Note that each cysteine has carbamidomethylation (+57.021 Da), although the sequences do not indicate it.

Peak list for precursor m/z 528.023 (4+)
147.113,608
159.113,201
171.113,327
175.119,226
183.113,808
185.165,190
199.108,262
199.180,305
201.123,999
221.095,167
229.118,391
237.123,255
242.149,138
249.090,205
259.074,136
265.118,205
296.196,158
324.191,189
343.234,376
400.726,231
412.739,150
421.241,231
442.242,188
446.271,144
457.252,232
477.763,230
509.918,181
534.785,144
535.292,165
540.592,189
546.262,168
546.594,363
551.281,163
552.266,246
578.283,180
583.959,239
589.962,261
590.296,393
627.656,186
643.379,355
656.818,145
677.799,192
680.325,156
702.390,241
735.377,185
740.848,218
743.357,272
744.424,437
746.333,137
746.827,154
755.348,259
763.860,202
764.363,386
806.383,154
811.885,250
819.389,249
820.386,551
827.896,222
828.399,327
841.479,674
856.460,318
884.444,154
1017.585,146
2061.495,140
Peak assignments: 147.113 is y1 +K, 534.785 is y8^2, 656.818 is y10^2 +DE, 763.860 is y12^2 +VD, 827.896 is y13^2 +Q, 552.266 is y13^3, 884.444 is y14^2 +L, 589.962 is y14^3, 627.656 is y15^3 +I, 229.118 is b2 +EV, 755.348 is y12-NH3^2, 819.389 is y13-NH3^2, 324.191 is b3-H2O, 201.123 is a2, 535.292 is y8^2 M+1, 590.296 is y14^3 M+1, 828.399 is y13^2 M+1
ID: EVILQVDDERRNTEQHK
Confidence in the match: fairly confident
Theoretical neutral mass: 2108.0610 Da | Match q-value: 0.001 | Residues the ladder does not order: E1-V2, V6-D7, D8-E9, R10-H16

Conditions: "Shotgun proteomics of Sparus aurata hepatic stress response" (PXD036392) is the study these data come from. Species of origin: Sparus aurata. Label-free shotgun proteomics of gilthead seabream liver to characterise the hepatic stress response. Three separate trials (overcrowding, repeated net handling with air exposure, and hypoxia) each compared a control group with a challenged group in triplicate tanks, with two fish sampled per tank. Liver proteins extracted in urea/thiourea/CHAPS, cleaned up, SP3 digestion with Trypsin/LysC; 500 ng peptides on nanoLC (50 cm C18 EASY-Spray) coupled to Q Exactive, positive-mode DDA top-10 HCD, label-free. The sample: material: liver; trial: overcrowding; time: 54 days. Digest: trypsin. Spectrometer: Q Exactive.